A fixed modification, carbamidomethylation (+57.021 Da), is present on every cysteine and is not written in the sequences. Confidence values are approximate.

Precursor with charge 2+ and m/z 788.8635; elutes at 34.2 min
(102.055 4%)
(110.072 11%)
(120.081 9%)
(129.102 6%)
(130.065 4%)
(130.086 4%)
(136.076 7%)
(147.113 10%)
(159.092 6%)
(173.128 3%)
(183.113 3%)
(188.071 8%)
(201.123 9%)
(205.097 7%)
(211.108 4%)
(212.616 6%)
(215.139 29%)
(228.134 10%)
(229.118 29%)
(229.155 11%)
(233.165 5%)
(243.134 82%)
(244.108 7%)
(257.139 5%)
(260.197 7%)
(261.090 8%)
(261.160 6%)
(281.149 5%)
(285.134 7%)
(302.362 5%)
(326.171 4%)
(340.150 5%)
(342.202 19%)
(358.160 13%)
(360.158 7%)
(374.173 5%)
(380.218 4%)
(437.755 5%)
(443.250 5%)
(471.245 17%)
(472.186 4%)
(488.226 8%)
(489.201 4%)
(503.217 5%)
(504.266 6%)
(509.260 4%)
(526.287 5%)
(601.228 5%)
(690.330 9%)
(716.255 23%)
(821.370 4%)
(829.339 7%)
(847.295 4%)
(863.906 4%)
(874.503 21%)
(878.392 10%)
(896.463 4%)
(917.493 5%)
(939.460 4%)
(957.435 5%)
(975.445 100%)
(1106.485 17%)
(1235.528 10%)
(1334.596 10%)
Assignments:
147.11	y1 +K
260.20	y2 +I
504.27	y4 +ED
690.33	y6 +GE
821.37	y7 +M
878.39	y8 +G
975.45	y9 +P
488.23	y9²⁺
1106.49	y10 +M
1235.53	y11 +E
1334.60	y12 +V
243.13	b2 +IE
342.20	b3 +V
471.25	b4 +E
129.10	y1-H2O
130.09	y1-NH3
957.44	y9-H2O
215.14	a2
443.25	a4
201.12	internal EV-CO
211.11	internal EV-H2O
229.12	internal EV
261.09	internal EM
340.15	internal EVE-H2O
358.16	internal EVE
360.16	internal VEM
472.19	internal PGMGE
489.20	internal EVEM
601.23	internal PGMGEE
102.06	imm(E)
Candidate peptides:
1. IEVEMPGMGEEDIK - 0.99
PTMs: none
Formula: C66H109N15O25S2
Calculated monoisotopic mass: 1575.7160 Da
Cleavages seen: 10 of 13
Measured neutral mass: 1575.712 Da
Order taken from the database: I1-E2, G9-E10, E11-D12

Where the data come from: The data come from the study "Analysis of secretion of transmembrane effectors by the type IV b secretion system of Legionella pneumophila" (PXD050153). The origin of the sample is Legionella pneumophila. Protein cleavage by trypsin. Mass spectrometer Q Exactive, fragmentation HCD.